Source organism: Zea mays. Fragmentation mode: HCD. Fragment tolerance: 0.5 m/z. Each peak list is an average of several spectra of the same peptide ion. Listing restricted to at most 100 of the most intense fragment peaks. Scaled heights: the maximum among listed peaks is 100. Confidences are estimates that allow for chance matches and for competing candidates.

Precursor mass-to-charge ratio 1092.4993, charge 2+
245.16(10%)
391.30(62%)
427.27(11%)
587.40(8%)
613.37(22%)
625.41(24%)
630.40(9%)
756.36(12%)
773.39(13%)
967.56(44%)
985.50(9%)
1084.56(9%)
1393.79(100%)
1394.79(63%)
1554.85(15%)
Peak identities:
391.30,y3 +PFK
625.41,y5 +SF
967.56,y9
1393.79,y13
613.37,b7-H2O
773.39,b8-H2O
1084.56,b11-H2O
1394.79,y13 M+1
Top hit: GTGTAN[Deamidated]QC[Carbamidomethyl]PTIDGGVESFPFK
How sure: 0.35
Competing matches: GTGTANQ[Deamidated]C[Carbamidomethyl]PTIDGGVESFPFK, 0.25